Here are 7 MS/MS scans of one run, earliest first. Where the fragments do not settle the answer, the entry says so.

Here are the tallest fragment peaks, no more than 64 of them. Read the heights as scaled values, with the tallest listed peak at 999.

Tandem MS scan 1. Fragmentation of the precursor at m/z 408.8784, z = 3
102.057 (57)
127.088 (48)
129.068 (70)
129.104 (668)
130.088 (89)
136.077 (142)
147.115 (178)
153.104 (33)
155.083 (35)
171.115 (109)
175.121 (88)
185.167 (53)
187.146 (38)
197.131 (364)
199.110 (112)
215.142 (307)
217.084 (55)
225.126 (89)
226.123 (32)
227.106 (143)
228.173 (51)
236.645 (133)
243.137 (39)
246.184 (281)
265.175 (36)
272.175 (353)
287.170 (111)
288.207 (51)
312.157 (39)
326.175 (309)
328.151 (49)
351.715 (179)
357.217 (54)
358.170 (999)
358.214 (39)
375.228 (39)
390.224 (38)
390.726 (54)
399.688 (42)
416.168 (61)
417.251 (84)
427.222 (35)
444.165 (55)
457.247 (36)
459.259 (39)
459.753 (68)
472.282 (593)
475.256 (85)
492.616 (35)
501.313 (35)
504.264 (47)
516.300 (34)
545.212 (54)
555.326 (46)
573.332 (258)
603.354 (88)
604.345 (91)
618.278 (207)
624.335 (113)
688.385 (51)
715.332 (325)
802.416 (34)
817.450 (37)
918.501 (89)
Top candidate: YMKDNGVEIR
Probability correct: 90%
Molecular formula: C52H85N15O17S; Calculated monoisotopic mass: 1223.5969 Da; Cleavages seen: 4 of 9; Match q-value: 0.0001; Observed mass: 1223.613 Da
Fragment matches: 102.057 (imm(E)) | 136.077 (imm(Y)) | 175.121 (y1+) | 288.207 (y2+) | 417.251 (y3+) | 457.247 (y8-NH3++) | 802.416 (y7+)

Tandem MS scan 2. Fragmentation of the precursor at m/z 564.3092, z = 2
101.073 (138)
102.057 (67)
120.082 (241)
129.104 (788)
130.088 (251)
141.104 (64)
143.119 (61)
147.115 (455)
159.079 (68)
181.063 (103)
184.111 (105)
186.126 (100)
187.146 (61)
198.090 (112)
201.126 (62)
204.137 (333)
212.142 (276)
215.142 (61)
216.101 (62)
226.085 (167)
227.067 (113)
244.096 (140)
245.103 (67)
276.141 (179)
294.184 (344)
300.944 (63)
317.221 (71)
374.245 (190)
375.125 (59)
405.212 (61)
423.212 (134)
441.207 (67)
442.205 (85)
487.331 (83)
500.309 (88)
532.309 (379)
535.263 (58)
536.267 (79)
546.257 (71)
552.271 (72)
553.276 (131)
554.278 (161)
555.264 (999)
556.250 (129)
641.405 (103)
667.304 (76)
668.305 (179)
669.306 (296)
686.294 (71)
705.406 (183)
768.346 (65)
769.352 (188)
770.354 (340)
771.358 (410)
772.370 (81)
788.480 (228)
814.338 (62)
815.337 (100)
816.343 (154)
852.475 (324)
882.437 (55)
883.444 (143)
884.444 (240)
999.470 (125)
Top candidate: M[+15.9949]KFAM[+15.9949]IGLGK
Probability correct: 99%
Molecular formula: C50H86N12O13S2; Calculated monoisotopic mass: 1126.5879 Da; Cleavages seen: 7 of 9; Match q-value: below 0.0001; Protein match: Decarboxylating 6-phosphogluconate dehydrogenase (gnd, A0AB35G114); Observed mass: 1126.604 Da
Fragment matches: 120.082 (imm(F)) | 129.104 (y1-H2O+) | 130.088 (y1-NH3+) | 147.115 (y1+) | 186.126 (y2-H2O+) | 204.137 (y2+) | 212.142 (b2-CH4SO+) | 276.141 (b2+) | 317.221 (y3+) | 374.245 (y4+) | 423.212 (b3+) | 487.331 (y5+) | 532.309 (parent-CH4SO++) | 641.405 (y7-CH4SO+) | 705.406 (y7+) | 788.480 (y8-CH4SO+) | 852.475 (y8+)

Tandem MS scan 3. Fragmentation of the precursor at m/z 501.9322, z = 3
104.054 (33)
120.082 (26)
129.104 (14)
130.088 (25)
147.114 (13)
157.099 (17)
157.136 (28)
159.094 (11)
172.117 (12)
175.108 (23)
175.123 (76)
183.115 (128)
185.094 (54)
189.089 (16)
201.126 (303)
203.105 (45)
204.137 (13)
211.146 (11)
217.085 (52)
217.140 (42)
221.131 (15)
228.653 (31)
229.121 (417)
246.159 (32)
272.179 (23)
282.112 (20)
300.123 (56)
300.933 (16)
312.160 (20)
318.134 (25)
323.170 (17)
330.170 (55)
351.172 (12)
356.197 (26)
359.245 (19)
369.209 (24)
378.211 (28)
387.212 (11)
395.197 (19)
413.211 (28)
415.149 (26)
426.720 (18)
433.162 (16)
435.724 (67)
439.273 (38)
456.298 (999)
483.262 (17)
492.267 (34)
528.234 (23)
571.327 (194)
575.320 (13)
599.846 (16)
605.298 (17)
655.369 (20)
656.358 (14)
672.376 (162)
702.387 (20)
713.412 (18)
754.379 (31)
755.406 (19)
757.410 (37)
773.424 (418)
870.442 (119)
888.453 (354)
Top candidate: FGHM[+15.9949]ALIINGETGK
Probability correct: 60%
Observed mass: 1502.775 Da
Fragment matches: 104.054 (imm(M)) | 120.082 (imm(F)) | 129.104 (y1-H2O+) | 130.088 (y1-NH3+) | 147.114 (y1+) | 204.137 (y2+) | 351.172 (y7-NH3++) | 605.298 (y6+)

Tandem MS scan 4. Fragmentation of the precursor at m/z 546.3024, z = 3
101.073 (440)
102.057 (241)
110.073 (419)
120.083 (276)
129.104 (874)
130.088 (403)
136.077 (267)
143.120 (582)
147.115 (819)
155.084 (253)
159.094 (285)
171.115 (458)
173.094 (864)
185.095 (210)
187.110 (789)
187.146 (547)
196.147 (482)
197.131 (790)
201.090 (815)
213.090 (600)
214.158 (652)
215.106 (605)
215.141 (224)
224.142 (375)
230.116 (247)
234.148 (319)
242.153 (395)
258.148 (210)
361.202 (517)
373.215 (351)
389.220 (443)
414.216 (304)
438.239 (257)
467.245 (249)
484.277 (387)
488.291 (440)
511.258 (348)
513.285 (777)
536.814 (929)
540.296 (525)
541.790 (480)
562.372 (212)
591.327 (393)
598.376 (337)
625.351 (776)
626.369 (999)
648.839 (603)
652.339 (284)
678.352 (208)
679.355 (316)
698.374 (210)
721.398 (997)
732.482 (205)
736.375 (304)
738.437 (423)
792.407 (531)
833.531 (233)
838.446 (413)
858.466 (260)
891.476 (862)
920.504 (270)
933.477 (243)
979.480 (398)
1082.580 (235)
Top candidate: QLVDVDTQLHVNQK
Probability correct: 99%
Molecular formula: C70H117N21O24; Calculated monoisotopic mass: 1635.8580 Da; Cleavages seen: 10 of 13; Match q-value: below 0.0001; Observed mass: 1635.885 Da
Fragment matches: 101.073 (a1+) | 110.073 (imm(H)) | 129.104 (y1-H2O+) | 130.088 (y1-NH3+) | 147.115 (y1+) | 214.158 (a2+) | 224.142 (b2-H2O+) | 242.153 (b2+) | 258.148 (y2-NH3+) | 389.220 (y3+) | 438.239 (b4-H2O+) | 484.277 (y8++) | 488.291 (y4+) | 540.296 (parent-H2O+++) | 541.790 (y9++) | 591.327 (y10++) | 625.351 (y5+) | 648.839 (y11++) | 652.339 (b6-H2O+) | 698.374 (y12++) | 738.437 (y6+) | 1082.580 (y9+)

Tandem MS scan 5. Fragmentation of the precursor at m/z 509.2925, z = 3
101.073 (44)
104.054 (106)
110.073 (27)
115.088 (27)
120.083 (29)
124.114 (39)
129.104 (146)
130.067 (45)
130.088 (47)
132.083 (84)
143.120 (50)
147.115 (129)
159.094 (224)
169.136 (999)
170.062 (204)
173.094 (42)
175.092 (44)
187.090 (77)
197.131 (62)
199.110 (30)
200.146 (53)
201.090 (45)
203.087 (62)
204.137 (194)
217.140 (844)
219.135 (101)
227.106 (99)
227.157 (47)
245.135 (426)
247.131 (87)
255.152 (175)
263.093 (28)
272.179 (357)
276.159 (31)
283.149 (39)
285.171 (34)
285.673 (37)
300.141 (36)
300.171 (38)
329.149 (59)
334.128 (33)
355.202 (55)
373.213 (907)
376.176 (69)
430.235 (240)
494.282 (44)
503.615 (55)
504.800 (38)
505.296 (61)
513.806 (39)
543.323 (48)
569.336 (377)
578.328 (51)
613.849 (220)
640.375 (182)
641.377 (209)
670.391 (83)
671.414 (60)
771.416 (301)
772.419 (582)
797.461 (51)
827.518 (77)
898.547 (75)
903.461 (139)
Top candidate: WIAEQAGVKIPEGK
Probability correct: 99%
Molecular formula: C70H112N18O20; Calculated monoisotopic mass: 1524.8300 Da; Cleavages seen: 10 of 13; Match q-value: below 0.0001; Protein match: Aldehyde-alcohol dehydrogenase (adhE, A0AB35G039); Observed mass: 1524.856 Da
Fragment matches: 101.073 (imm(Q)) | 129.104 (y1-H2O+) | 130.088 (y1-NH3+) | 147.115 (y1+) | 159.094 (imm(W)) | 204.137 (y2+) | 272.179 (a2+) | 300.171 (b2+) | 329.149 (int AEQ) | 430.235 (y4+) | 503.615 (parent-NH3+++) | 504.800 (y10-H2O++) | 505.296 (y10-NH3++) | 513.806 (y10++) | 543.323 (y5+) | 578.328 (y11++) | 613.849 (y12++) | 670.391 (y13++) | 671.414 (y6+) | 898.547 (y9+)
Likely co-fragmented peptide: LMMAPVPEK (2+), giving 245.135 (b2+) | 276.159 (y2+) | 373.213 (y3+) | 376.176 (b3+) | 569.336 (y5+) | 640.375 (y6+) | 771.416 (y7+)

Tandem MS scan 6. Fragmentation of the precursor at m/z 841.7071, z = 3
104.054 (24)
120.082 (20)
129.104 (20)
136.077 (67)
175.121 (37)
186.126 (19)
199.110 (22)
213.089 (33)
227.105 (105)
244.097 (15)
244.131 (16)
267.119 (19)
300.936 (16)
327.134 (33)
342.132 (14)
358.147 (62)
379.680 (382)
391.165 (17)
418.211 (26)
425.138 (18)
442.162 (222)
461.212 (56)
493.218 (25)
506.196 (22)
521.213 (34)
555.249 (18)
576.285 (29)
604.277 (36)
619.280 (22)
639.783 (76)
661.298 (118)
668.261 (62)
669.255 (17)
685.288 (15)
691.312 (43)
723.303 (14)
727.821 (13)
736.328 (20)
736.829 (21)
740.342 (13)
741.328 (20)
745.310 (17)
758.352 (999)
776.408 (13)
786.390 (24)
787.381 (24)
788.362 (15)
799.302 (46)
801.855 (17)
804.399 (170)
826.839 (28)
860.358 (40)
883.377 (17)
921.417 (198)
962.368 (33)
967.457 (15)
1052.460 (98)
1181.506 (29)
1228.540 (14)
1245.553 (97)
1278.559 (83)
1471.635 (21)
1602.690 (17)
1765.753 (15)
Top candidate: GKDFQDLPDNDPEMYPGGENER
Probability correct: 99%
Molecular formula: C106H155N29O41S; Calculated monoisotopic mass: 2522.0656 Da; Cleavages seen: 13 of 21; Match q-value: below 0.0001; Observed mass: 2522.099 Da
Fragment matches: 104.054 (imm(M)) | 120.082 (imm(F)) | 136.077 (imm(Y)) | 175.121 (y1+) | 186.126 (b2+) | 199.110 (int PE-CO) | 213.089 (int PD) | 227.105 (int PE) | 244.097 (int QD) | 244.131 (int KD) | 327.134 (int PDN) | 342.132 (int DPE) | 358.147 (int PEM) | 379.680 (y7++) | 391.165 (int DFQ) | 418.211 (y3+) | 442.162 (int PDND) | 461.212 (y8++) | 506.196 (int DFQD) | 521.213 (int PEMY) | 576.285 (b5+) | 604.277 (y5+) | 639.783 (y11++) | 661.298 (y6+) | 668.261 (int PDNDPE) | 691.312 (b6+) | 727.821 (b13-NH3++) | 736.328 (b13++) | 736.829 (b13++ 13C) | 740.342 (y7-H2O+) | 741.328 (y7-NH3+) | 745.310 (y13-H2O++) | 758.352 (y7+) | 776.408 (a7+) | 786.390 (b7-H2O+) | 801.855 (b14++) | 804.399 (b7+) | 860.358 (y15++) | 883.377 (b15++) | 921.417 (y8+) | 1052.460 (y9+) | 1181.506 (y10+) | 1245.553 (b11+) | 1278.559 (y11+) | 1602.690 (b14+) | 1765.753 (b15+)

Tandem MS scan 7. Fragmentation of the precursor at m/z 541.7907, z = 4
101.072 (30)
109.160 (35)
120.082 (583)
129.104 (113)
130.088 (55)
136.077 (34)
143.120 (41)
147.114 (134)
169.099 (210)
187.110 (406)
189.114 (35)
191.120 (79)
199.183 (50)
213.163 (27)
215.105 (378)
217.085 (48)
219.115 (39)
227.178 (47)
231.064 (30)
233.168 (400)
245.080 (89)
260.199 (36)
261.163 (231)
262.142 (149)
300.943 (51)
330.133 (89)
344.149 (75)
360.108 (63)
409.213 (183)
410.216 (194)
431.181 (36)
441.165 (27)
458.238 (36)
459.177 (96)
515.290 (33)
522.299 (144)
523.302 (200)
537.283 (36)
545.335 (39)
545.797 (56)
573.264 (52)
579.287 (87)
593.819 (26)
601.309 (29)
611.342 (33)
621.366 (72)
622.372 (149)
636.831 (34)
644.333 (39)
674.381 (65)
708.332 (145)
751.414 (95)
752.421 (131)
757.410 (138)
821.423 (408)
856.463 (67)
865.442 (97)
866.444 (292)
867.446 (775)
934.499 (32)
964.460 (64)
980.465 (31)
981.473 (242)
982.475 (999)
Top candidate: KLTEDKAESAQAAFEDAVIK
Probability correct: 90%
Molecular formula: C94H154N24O34; Calculated monoisotopic mass: 2163.1059 Da; Cleavages seen: 7 of 19; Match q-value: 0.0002; Protein match: Trigger factor (tig, A0AB35FYB7); Observed mass: 2163.134 Da
Fragment matches: 101.072 (imm(Q)) | 120.082 (imm(F)) | 129.104 (y1-H2O+) | 130.088 (y1-NH3+) | 147.114 (y1+) | 260.199 (y2+) | 537.283 (b10++) | 545.335 (y5+) | 601.309 (b11++) | 636.831 (b12++) | 674.381 (y6+)
Likely co-fragmented peptide: VDDEVLFDK (2+), giving 215.105 (b2+) | 262.142 (y2+) | 330.133 (b3+) | 409.213 (y3+) | 459.177 (b4+) | 522.299 (y4+) | 621.366 (y5+) | 865.442 (y7+) | 980.465 (y8+)

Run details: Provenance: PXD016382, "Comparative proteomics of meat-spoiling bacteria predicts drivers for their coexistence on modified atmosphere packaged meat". Enzyme: trypsin. Acquisition: HCD on Q Exactive HF-X.